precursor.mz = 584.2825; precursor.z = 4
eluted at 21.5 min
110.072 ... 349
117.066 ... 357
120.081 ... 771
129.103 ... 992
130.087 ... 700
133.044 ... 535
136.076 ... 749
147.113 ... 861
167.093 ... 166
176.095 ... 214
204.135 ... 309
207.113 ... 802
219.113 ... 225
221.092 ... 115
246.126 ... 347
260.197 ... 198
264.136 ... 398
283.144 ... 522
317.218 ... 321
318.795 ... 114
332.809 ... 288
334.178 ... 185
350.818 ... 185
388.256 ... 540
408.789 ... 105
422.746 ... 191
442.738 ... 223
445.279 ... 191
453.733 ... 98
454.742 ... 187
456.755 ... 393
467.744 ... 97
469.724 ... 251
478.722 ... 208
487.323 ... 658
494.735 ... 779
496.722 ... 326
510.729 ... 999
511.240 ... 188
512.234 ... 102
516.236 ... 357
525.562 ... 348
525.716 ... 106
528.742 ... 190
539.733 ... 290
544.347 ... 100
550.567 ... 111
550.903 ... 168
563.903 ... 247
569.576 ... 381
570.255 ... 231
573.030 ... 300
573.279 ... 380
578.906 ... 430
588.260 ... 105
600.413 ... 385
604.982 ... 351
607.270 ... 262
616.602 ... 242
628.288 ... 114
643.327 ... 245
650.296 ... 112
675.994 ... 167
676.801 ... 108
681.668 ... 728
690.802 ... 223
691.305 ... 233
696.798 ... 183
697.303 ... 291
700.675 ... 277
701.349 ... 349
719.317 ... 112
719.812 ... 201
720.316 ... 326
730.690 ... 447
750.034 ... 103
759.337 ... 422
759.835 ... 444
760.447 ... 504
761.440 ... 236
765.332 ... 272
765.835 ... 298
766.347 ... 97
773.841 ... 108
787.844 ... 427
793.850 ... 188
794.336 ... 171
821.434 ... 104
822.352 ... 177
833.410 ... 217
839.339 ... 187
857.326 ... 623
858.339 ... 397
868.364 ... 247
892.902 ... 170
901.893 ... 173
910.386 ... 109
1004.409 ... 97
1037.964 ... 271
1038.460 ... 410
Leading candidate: [Carbamidomethyl]-SFDDGNRDRPYGHC[Carbamidomethyl]LVAGLK
P(correct): 0.50
Close rivals: SFDD[Carbamidomethyl]GNRDRPYGHC[Carbamidomethyl]LVAGLK (confidence 0.15); SFD[Carbamidomethyl]DGNRDRPYGHC[Carbamidomethyl]LVAGLK (confidence 0.15); another sequence or form (confidence 0.20)
Same sequence; the site is what is uncertain.
Ions assigned (first sequence): 110.072 Imm-H | 117.066 a1 | 120.081 Imm-F | 129.103 y1-H2O | 130.087 y1-NH3 | 133.044 Imm-C(cam) | 136.076 Imm-Y | 147.113 y1 | 260.197 y2 | 264.136 a2 | 317.218 y3 | 388.256 y4 | 487.323 y5 | 525.562 b13³⁺ | 578.906 b14³⁺ | 600.413 y6 | 604.982 y16³⁺ | 616.602 b15³⁺ | 643.327 y17³⁺ | 681.668 y18³⁺ | 690.802 b11²⁺ | 691.305 b11²⁺ isotope | 719.317 b12²⁺ | 730.690 y19³⁺ | 760.447 y7 | 787.844 b13²⁺ | 821.434 y14²⁺ | 1037.964 b18²⁺ | 1038.460 b18²⁺ isotope

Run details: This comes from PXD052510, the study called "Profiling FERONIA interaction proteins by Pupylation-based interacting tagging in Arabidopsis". Sample species: Arabidopsis thaliana. The sample: strain: Col-0; extract: anti-FLAG immunoprecipitation of pupylated proteins. The digestion used trypsin. Mass spectrometer: Orbitrap Fusion Lumos. Fragmentation method: HCD.